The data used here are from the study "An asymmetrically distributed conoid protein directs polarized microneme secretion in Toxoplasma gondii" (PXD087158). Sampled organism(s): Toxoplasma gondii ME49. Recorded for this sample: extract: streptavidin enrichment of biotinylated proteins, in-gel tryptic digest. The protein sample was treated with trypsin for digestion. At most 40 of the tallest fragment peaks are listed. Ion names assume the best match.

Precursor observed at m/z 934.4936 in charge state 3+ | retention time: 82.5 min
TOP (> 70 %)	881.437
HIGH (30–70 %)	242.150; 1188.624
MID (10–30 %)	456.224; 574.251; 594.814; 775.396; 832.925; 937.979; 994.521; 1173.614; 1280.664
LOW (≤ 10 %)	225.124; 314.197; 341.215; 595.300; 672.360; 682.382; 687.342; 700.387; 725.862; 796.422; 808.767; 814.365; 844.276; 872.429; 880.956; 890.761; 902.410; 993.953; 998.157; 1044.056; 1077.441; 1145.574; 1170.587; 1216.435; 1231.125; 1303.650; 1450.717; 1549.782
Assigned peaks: y(11) = 1188.624; y(11)++ = 594.814; y(12) +D = 1303.650; y(13) +F = 1450.717; y(13)++ = 725.862; y(14) +V = 1549.782; y(14)++ = 775.396; y(16)++ +PN[Deamidated] = 881.437; y(17)++ +L = 937.979; y(18)++ +L = 994.521; y(19)++ +V = 1044.056; y(22)++ +GTT = 1173.614; y(23)++ +D = 1231.125; y(24)++ +V = 1280.664; b(2) +LQ = 242.150; b(3) +V = 341.215; y(16)-H2O++ = 872.429; b(2)-NH3 = 225.124; b(8)-H2O = 796.422; int. PN[Deamidated]VFD = 574.251
Likeliest peptide: LQVDGTTVLLPN[Deamidated]VFDPSELRSDVTGK (confidence 0.90)
Chemical formula: C123H201N31O43
Monoisotopic mass: 2800.4495 Da
Intensity explained: 72%
Species: Toxoplasma gondii
Measured neutral mass: 2800.459 Da
Residues the ladder does not order: L1-Q2, G5-T7, P11-N12, P16-K26